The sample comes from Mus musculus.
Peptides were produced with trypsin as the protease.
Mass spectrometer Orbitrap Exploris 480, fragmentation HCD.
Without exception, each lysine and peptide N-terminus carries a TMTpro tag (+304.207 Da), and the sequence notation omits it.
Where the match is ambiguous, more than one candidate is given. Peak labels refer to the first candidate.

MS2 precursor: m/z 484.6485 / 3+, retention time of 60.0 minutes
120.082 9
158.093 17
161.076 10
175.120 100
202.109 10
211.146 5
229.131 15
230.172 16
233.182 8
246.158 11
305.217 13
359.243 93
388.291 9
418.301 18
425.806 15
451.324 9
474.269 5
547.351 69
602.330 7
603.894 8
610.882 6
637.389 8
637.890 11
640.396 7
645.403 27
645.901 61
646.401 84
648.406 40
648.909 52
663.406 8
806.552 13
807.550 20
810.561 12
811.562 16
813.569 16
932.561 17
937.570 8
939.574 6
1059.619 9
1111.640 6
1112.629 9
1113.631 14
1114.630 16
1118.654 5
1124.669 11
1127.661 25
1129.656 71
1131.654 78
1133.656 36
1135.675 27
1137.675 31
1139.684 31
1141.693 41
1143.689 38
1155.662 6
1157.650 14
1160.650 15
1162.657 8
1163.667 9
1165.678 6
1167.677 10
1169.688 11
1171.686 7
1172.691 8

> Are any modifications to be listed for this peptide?
Modifications to report: none.

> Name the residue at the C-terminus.
Residue: arginine (R).

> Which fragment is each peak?
y1 +R 175.120 | y2 +A 246.158 | y3 +I 359.243 | y4 +D 474.269 | y5 +Q 602.330 | b1 +L 418.301 | b2(2+) +K 425.806 | b4(2+) +QD 547.351 | b5(2+) +I 603.894 | y1-17 158.093 | y2-17 229.131 | intact tag 305.217

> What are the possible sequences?
LKQDIAR
Reliability: 0.99

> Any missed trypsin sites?
1, located after K2.

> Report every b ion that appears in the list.
b1, b2, b4 and b5.

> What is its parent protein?
Microtubule-actin cross-linking factor 1, isoforms 1/2/3/4 (Macf1, Q9QXZ0), residues 4120 to 4126.